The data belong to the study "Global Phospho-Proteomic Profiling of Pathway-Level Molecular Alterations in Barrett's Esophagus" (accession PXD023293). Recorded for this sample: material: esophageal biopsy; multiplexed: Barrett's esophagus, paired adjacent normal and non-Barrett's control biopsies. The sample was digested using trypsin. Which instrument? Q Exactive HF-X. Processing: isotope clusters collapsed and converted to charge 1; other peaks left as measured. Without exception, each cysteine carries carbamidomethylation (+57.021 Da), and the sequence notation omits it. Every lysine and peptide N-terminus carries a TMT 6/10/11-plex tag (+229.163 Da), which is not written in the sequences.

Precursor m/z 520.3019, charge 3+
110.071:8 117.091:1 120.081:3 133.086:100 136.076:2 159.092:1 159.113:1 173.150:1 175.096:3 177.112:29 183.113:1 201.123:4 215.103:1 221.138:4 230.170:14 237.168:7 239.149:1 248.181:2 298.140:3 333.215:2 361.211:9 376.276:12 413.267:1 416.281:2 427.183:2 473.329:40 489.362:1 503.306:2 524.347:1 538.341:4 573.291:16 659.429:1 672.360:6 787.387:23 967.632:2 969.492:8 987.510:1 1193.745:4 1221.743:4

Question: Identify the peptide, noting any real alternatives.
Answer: {"MPDVDISVPK": "confident, 99%"}

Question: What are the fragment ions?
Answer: 376.276 (y1) | 473.329 (y2) | 237.168 (y2^2) | 659.429 (y4) | 361.211 (b1) | 573.291 (b3) | 672.360 (b4) | 787.387 (b5) | 987.510 (b7) | 969.492 (b7-18) | 333.215 (a1) | 427.183 (internal-PDVD) | 230.170 (cleaved tag)

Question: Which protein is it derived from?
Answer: Neuroblast differentiation-associated protein AHNAK (AHNAK, Q09666), residues 5145 to 5154.

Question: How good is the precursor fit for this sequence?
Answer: Theoretical m/z 520.3020; mass error -0.2 ppm.

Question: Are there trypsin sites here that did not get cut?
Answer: No, none.